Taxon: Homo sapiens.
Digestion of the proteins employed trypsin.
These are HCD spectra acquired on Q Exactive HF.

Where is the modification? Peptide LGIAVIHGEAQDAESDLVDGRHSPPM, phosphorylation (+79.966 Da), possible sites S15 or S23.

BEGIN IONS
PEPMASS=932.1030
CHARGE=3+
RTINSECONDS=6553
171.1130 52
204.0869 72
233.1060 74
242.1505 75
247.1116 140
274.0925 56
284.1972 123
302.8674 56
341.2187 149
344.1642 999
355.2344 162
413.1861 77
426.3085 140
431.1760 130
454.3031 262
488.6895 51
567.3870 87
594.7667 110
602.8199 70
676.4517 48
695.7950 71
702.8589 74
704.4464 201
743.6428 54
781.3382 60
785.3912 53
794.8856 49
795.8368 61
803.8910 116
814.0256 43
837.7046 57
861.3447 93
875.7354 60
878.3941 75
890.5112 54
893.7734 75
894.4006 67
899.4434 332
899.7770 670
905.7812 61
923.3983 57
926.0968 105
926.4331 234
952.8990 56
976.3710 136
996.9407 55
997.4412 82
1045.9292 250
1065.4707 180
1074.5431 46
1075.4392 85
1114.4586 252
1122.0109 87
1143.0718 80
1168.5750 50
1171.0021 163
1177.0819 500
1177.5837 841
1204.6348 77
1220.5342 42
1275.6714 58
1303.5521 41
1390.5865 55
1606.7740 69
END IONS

Take y7++ at 431.1760, b16++ at 803.8910 and y8 at 976.3710: this evidence fits S23 and not S15. With the modification at S23, the peptide reads LGIAVIHGEAQDAESDLVDGRHS[Phospho]PPM.

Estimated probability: 99%
Assigned peaks: 344.1642: y3, 1177.5837: b23-H3PO4++ isotope, 899.7770: precursor-H3PO4+++ isotope, 1177.0819: b23-H3PO4++, 899.4434: precursor-H3PO4+++, 454.3031: b5, 1114.4586: y20++, 1045.9292: y19++, 926.4331: precursor-NH3+++, 704.4464: b7, 1065.4707: y20-H3PO4++, 1171.0021: y21++, 355.2344: b4, 341.2187: internal GIAV, 426.3085: a5, 247.1116: y2, 976.3710: y8, 431.1760: y7++, 284.1972: b3, 803.8910: b16++, 594.7667: y10++, 926.0968: precursor-H2O+++, 861.3447: y7, 1122.0109: y21-H3PO4++, 567.3870: b6, 1075.4392: y9, 997.4412: y19-H3PO4++ isotope, 1204.6348: b12, 413.1861: y4-H3PO4, 242.1505: internal GIA, 878.3941: y8-H3PO4, 702.8589: b14++, 695.7950: y12++, 602.8199: b12++, 1606.7740: b16, 894.4006: y25+++, 795.8368: y14++, 1275.6714: b13, 837.7046: y23+++, 952.8990: y17++, 1390.5865: y12, 996.9407: y19-H3PO4++, 890.5112: b9, 171.1130: b2, 488.6895: y8++, 794.8856: b16-H2O++, 676.4517: a7, 1220.5342: y22++, 1303.5521: y11